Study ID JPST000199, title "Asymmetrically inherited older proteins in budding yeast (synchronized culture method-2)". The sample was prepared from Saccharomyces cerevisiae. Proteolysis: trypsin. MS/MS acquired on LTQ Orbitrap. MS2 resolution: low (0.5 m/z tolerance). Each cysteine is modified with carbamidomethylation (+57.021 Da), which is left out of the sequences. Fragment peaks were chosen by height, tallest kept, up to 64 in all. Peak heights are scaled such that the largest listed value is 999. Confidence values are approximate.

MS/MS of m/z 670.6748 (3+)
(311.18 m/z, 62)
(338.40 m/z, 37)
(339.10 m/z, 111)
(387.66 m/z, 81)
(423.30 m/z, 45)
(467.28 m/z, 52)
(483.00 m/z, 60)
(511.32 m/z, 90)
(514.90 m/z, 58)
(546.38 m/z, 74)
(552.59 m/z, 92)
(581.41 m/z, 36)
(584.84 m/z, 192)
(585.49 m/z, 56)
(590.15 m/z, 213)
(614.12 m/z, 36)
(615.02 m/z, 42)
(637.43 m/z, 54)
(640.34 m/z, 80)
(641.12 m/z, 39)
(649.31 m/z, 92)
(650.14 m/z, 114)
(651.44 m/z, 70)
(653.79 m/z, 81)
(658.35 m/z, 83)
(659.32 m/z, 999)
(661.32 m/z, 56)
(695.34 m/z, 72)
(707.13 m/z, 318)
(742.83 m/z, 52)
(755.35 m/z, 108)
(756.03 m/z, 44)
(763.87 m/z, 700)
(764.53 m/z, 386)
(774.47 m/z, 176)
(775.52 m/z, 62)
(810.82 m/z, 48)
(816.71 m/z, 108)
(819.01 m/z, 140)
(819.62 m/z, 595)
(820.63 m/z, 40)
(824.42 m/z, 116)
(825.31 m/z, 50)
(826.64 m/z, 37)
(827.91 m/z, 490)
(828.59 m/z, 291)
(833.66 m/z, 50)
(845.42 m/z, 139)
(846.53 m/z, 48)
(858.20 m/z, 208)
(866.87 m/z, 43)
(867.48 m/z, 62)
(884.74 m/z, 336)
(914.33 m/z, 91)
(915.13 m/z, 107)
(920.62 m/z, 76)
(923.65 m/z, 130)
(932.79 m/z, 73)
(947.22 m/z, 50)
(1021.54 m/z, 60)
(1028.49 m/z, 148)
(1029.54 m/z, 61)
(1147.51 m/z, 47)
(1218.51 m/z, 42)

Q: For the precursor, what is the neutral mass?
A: 2009.003 Da; that is (m/z − 1.00728) times 3.

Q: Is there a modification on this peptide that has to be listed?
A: Yes. Modification(s): a heavy SILAC label on K17.

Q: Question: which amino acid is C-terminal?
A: Lysine, i.e. K.

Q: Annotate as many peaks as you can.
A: y8++ = 483.00, y9 +G = 1021.54, y9++ = 511.32, y10++ +F = 584.84, y11++ +E = 649.31, y12++ +D = 707.13, y13++ +N = 763.87, y14++ +Q = 827.91, y14+++ = 552.59, y15++ +I = 884.74, y15+++ = 590.15, y14-H2O++ = 819.01, b3-NH3 = 339.10, b4-NH3 = 467.28, b6-H2O = 695.34, b7-H2O = 824.42, b9-H2O = 1028.49, y13-NH3++ or y13-H2O++ = 755.35, b9-H2O isotope = 1029.54

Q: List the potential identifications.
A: QNIQNDEFGLAHEFTIK(+6)
Assignment confidence: 99%